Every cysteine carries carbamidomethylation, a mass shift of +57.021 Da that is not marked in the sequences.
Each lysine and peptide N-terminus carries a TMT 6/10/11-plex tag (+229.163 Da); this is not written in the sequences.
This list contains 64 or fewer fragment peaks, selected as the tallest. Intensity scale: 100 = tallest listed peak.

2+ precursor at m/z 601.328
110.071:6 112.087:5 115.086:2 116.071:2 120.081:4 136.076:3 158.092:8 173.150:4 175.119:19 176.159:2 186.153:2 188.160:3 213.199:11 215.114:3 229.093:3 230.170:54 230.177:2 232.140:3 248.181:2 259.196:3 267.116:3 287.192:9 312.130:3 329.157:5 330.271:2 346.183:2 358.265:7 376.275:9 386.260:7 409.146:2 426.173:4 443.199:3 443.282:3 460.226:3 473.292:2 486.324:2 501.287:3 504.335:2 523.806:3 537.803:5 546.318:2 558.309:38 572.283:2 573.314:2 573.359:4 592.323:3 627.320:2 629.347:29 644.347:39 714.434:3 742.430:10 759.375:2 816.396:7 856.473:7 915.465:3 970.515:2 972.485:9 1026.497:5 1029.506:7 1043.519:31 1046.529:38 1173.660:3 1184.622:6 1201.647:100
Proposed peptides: {"GVGDAINNGR": 0.99}
Modifications: only the fixed ones
Monoisotopic mass: 1200.6414 Da
Intensity explained: 66%
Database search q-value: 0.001
Measured neutral mass: 1200.641 Da
Residues whose order the peaks leave open: none
Fragment annotation: 112.087 imm R-NH3 | 158.092 y1-NH3 | 175.119 y1 | 215.114 y2-NH3 | 230.170 intact tag | 232.140 y2 | 259.196 a1 | 287.192 b1 | 329.157 y3-NH3 | 346.183 y3 | 358.265 a2 | 386.260 b2 | 443.199 y4-NH3 | 443.282 b3 | 460.226 y4 | 558.309 b4 | 573.314 y5 | 592.323 precursor-H2O 2+ | 627.320 y6-NH3 | 629.347 b5 | 644.347 y6 | 714.434 a6 | 742.430 b6 | 759.375 y7 | 816.396 y8 | 856.473 b7 | 915.465 y9 | 970.515 b8 | 1201.647 precursor

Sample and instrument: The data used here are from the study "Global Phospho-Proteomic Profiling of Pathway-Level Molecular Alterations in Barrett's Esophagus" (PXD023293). The sample was sourced from Homo sapiens. The sample: material: esophageal biopsy; multiplexed: Barrett's esophagus, paired adjacent normal and non-Barrett's control biopsies. Proteins were cut into peptides with trypsin. Spectra from Q Exactive HF-X. Multiply charged fragments may be listed at their singly charged m/z, since the data were charge-deconvoluted.